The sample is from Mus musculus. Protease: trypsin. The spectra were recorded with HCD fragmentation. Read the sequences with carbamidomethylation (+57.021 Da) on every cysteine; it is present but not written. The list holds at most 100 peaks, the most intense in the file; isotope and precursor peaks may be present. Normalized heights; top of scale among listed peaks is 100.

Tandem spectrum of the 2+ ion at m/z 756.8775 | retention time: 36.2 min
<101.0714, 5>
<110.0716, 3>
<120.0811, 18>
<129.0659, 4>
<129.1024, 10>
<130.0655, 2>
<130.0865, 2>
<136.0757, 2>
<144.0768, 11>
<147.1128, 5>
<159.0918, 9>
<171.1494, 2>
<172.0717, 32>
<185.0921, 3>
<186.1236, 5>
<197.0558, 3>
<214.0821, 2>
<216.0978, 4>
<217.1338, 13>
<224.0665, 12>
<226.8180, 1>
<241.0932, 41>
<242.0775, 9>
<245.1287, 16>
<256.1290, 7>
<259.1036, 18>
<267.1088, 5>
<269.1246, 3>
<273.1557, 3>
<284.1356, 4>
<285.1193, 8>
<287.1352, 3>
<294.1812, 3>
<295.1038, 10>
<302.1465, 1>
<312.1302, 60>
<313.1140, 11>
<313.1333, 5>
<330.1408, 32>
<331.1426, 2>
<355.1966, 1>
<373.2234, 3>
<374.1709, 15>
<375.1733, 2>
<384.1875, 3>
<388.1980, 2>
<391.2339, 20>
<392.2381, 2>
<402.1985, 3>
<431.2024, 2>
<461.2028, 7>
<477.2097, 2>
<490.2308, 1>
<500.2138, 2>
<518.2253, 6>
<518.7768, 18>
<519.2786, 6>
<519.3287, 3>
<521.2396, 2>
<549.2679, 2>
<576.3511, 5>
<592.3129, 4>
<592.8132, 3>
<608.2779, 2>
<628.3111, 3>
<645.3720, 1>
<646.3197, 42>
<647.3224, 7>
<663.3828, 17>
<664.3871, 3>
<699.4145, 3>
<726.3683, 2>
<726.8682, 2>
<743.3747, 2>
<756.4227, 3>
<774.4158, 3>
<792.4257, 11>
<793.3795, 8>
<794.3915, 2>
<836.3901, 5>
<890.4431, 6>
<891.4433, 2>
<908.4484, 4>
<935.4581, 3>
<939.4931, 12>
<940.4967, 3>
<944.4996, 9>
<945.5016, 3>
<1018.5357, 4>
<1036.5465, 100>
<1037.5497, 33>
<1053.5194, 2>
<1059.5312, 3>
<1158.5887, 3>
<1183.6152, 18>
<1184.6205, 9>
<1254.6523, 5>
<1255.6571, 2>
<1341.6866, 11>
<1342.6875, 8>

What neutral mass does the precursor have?
A neutral mass of 1511.740 Da follows from (m/z − 1.00728) × 2.

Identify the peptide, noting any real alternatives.
[+43.0058]-QSAFPFESGKPFK
Estimated confidence: 90%

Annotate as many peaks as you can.
  101.0714 imm Q
  120.0811 imm F
  129.1024 y1-H2O
  130.0865 y1-NH3
  144.0768 a1
  147.1128 y1
  172.0717 b1
  186.1236 int GK
  217.1338 int FP-CO
  241.0932 b2-H2O
  242.0775 b2-NH3
  245.1287 int FP
  259.1036 b2
  273.1557 int SGK
  294.1812 y2
  302.1465 a3
  312.1302 b3-H2O
  313.1140 b3-NH3
  313.1333 b3-H2O iso1
  330.1408 b3
  331.1426 b3 iso1
  373.2234 y3-H2O
  374.1709 int PFE
  375.1733 int PFE iso1
  391.2339 y3
  392.2381 y3 iso1
  402.1985 int ESGK
  461.2028 int PFES
  477.2097 b4
  518.2253 int PFESG
  518.7768 y9(2+)
  519.2786 y9(2+) iso1
  519.3287 y4
  521.2396 int FPFE
  576.3511 y5
  592.3129 y10(2+)
  592.8132 y10(2+) iso1
  645.3720 y6-H2O
  646.3197 int PFESGK
  647.3224 int PFESGK iso1
  663.3828 y6
  664.3871 y6 iso1
  774.4158 y7-H2O
  792.4257 y7
  939.4931 y8
  940.4967 y8 iso1
  1018.5357 y9-H2O
  1036.5465 y9
  1037.5497 y9 iso1
  1183.6152 y10
  1184.6205 y10 iso1
  1254.6523 y11
  1255.6571 y11 iso1
  1341.6866 y12
  1342.6875 y12 iso1

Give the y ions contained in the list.
y1, y2, y3, y4, y5, y6, y7, y8, y9, y10, y11 and y12.